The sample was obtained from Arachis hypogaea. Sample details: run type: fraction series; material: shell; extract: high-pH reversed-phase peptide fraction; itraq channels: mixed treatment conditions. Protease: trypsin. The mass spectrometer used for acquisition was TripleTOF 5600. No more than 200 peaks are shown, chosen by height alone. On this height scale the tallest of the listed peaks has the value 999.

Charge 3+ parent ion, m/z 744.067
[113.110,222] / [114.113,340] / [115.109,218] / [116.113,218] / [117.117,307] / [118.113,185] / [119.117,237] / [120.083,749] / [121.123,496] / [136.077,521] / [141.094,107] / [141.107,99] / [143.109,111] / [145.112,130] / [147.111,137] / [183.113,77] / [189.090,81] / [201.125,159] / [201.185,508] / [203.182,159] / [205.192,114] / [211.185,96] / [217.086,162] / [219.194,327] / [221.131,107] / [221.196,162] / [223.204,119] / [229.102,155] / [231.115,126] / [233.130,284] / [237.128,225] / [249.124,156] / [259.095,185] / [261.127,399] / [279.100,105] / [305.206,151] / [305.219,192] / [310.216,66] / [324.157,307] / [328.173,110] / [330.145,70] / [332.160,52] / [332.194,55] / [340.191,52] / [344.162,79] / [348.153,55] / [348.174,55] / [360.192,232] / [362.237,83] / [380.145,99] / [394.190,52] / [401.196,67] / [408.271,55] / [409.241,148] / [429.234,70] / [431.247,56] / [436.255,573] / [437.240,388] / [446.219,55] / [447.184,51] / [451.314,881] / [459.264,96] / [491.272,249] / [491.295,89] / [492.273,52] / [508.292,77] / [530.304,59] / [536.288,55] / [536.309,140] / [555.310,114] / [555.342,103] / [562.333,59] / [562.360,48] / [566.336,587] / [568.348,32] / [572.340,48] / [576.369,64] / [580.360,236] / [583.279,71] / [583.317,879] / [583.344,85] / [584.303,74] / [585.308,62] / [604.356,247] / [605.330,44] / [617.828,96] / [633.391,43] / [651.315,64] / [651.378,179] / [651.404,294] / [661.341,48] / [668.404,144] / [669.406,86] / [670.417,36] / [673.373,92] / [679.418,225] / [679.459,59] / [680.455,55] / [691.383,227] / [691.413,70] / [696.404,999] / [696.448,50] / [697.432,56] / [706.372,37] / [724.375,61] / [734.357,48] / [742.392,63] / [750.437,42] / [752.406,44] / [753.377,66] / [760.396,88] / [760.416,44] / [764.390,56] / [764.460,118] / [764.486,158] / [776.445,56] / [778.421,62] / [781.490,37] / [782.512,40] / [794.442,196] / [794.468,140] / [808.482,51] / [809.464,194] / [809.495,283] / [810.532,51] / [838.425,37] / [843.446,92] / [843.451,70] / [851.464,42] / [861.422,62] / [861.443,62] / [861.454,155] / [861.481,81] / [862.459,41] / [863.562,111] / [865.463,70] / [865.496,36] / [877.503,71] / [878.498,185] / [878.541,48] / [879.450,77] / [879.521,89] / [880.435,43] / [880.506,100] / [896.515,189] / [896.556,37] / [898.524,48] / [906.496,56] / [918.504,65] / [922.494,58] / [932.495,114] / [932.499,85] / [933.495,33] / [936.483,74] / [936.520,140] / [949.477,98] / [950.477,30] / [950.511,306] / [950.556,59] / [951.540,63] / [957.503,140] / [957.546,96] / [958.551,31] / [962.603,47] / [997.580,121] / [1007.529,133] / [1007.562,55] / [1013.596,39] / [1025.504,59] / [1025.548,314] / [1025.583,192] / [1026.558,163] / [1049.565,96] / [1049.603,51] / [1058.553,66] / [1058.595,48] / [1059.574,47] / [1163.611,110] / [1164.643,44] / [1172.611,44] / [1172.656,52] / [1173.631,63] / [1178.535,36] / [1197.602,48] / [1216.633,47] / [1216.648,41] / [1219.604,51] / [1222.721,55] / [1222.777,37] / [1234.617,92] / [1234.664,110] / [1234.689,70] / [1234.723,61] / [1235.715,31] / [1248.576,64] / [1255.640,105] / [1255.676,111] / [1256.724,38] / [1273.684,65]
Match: [+304.2054]-MFLLSEFTYDLDK[+304.2054]
Probability: 99%
Modifications: an iTRAQ 8-plex tag on the N-terminus and an iTRAQ 8-plex tag on K13
Elemental formula: C90[13C]14H160N20[15N]2O29S
Calculated mass: 2229.1853 Da
Bond coverage: 12 of 12
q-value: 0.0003
Stretches of unproven order: none
Peak assignments: 113.11 tag reporter, 114.11 tag reporter, 115.11 tag reporter, 116.11 tag reporter, 117.12 tag reporter, 118.11 tag reporter, 119.12 tag reporter, 136.08 immonium Y, 380.15 internal-TYD, 436.26 b1, 451.31 y1, 566.34 y2, 583.32 b2, 668.40 a3, 669.41 a3 isotope, 679.42 y3, 696.40 b3, 776.45 y4-H2O, 781.49 a4, 794.47 y4, 809.50 b4, 878.50 b5-H2O, 896.52 b5, 957.50 y5, 1007.56 b6-H2O, 1025.55 b6, 1026.56 b6 isotope, 1058.55 y6, 1172.61 b7, 1255.68 b8-H2O, 1273.68 b8
Probably co-isolated: [+304.2054]-GELSSTAVNAPMVPPEIVSELAPYVVLAEK[+304.2054], charge 5, m/z 744.61; its peaks: 491.27 b2, 580.36 y2, 604.36 b3, 778.42 b5, 1049.57 b8, 1163.61 b9, 1222.72 y8